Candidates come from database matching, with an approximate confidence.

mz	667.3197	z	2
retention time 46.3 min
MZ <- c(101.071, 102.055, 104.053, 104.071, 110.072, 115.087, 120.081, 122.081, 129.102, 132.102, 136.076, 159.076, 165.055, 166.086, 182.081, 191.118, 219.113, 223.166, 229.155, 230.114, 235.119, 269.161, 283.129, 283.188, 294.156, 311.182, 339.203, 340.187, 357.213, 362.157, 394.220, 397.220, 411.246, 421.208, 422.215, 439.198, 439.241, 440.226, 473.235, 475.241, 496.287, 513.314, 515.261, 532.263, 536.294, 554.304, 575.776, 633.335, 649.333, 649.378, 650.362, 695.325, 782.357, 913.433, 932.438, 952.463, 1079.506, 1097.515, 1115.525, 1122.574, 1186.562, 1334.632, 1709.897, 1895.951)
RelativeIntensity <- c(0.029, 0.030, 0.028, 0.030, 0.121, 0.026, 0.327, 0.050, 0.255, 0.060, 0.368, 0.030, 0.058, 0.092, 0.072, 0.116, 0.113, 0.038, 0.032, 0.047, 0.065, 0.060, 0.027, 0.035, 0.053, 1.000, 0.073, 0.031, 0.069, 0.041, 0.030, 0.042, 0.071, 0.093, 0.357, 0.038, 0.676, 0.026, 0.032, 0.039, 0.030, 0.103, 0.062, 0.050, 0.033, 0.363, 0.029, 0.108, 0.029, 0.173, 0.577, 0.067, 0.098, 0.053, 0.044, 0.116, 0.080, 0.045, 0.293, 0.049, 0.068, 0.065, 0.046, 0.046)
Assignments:
y1	166.086
y4	421.208
y6	695.325
y7	782.357
y9	952.463
y10	1115.525
y11	1186.562
b2	219.113
b4	439.198
b8	913.433
b10	1097.515
b10-H2O	1079.506
b11-H2O 2+	575.776
a2	191.118
internal-SHH	362.157
internal-ISHH	475.241
Imm-H	110.072
Imm-F	120.081
Imm-Y	136.076
Top hit: FAYGISHHPSAF 99%
Modified residues: none | Molecular formula: C64H84N16O16 | Precursor mass error: -0.2 ppm | Bond coverage: 9 of 11 | Source protein: Thyroid receptor-interacting protein 11 (TRIP11, Q15643) | Observed mass: 1332.625 Da | Order not fixed by the main ion series: P9-S10

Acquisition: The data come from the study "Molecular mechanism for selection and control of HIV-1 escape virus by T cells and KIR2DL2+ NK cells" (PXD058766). The study's record names Homo sapiens and Human immunodeficiency virus 1. Experimental condition: strain: CD4.221-C*12:02; material: B lymphoblastoid cells; treatment: HIV-1 NL4-3 PolV472A infection; genotype: virus Pol V472A mutant; time: 3 days post infection; extract: HLA class I peptides (W6/32 immunoprecipitation); fraction: odd fraction pool. There was no protease digestion in this experiment. The experiment used Q Exactive HF as its mass spectrometer.